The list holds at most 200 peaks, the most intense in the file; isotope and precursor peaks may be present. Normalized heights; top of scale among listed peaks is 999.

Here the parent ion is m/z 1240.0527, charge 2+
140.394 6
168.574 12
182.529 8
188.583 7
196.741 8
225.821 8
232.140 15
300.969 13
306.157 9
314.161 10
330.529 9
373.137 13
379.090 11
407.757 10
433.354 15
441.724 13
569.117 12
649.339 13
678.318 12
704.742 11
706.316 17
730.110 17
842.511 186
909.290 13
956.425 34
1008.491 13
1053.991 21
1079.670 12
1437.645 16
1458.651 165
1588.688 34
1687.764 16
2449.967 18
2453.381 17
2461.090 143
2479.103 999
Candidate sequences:
1) EENPVHSVEPSIQENGDEAGEGR: about even, 60%
Observed mass: 2478.091 Da
Assignments:
y2+ 232.140
b3+ 373.137
a6+ 678.318
b6+ 706.316
y20++ 1053.991
y14+ 1458.651
parent+ 2479.103

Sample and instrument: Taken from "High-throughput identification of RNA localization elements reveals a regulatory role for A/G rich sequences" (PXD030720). Species: Mus musculus. Proteins were subjected to digestion with trypsin. What were the spectra measured on? Q Exactive HF. Multiply charged fragments may be listed at their singly charged m/z, since the data were charge-deconvoluted.